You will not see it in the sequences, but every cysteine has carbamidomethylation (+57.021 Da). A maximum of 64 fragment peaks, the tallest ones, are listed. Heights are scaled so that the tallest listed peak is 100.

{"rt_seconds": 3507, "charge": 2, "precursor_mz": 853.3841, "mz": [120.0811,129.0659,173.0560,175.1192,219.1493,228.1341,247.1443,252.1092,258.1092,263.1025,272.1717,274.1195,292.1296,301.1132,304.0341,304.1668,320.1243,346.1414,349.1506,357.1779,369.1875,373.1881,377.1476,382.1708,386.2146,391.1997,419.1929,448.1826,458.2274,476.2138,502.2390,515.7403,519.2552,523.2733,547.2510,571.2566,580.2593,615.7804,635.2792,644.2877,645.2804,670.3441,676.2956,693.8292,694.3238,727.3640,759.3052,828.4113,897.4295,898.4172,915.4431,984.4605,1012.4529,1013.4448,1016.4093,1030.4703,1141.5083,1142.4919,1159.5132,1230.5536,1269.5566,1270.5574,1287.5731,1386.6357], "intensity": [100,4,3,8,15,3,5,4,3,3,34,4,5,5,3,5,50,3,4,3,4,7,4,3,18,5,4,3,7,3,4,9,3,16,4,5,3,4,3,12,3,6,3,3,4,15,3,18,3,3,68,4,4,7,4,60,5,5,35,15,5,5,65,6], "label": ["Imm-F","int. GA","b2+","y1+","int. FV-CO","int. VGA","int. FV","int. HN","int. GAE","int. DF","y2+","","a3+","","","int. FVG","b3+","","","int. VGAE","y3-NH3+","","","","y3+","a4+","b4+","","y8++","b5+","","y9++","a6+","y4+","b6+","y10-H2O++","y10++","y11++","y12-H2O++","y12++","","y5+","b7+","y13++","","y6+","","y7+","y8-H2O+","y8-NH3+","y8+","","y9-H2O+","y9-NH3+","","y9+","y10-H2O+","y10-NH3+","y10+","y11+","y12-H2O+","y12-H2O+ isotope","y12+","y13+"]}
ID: GDFVGAEN(deam)STGFHNPR [confident, 99%]
Molecular formula: C73H104N22O26 | Monoisotopic mass: 1704.7492 Da | Precursor mass error: +2.6 ppm | Explained intensity: 92% | Bond coverage: 14 of 15 | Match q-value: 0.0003 | Precursor neutral mass: 1704.754 Da | Residues whose order the peaks leave open: G1-D2

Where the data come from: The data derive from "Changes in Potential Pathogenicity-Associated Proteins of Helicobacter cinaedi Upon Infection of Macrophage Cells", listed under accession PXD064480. The sample under study is from Helicobacter cinaedi CCUG 18818 = ATCC BAA-847. Experimental condition: strain: ATCC BAA-847. enzyme=trypsin. Instrument used: Q Exactive HF.